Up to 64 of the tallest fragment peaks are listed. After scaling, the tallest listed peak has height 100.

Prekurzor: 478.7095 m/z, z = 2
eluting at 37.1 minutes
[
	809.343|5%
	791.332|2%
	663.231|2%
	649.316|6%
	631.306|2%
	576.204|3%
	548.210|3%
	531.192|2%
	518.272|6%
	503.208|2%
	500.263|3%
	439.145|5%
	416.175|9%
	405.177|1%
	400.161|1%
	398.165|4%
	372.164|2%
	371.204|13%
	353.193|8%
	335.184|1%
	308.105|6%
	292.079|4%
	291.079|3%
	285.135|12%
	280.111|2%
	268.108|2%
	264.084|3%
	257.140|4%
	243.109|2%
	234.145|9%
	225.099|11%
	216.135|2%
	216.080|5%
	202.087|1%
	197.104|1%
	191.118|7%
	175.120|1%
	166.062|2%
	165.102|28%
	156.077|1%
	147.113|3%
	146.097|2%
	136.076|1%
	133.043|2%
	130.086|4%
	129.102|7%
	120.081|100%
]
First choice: FC[Carbamidomethyl]MFHSK (high, 99%)
PTMs: carbamidomethylation on C2
Formula: C43H61N11O10S2
Explained intensity: 77%
Order not fixed by the main ion series: none
Marked peaks: 120.081 -> F immonium; 129.102 -> y1-H2O+; 130.086 -> y1-NH3+; 133.043 -> C(cam) immonium; 147.113 -> y1+; 197.104 -> internal-HS-CO; 216.135 -> y2-H2O+; 225.099 -> internal-HS; 234.145 -> y2+; 257.140 -> internal-FH-CO; 264.084 -> internal-C[Carbamidomethyl]M-CO; 280.111 -> a2+; 285.135 -> internal-FH; 292.079 -> internal-C[Carbamidomethyl]M; 308.105 -> b2+; 353.193 -> y3-H2O+; 371.204 -> y3+; 372.164 -> internal-FHS; 405.177 -> y6++; 416.175 -> internal-MFH; 439.145 -> b3+; 500.263 -> y4-H2O+; 503.208 -> internal-MFHS; 518.272 -> y4+; 576.204 -> internal-C[Carbamidomethyl]MFH; 631.306 -> y5-H2O+; 649.316 -> y5+; 791.332 -> y6-H2O+; 809.343 -> y6+

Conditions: Proteins were cut into peptides with trypsin. Acquired on Q Exactive.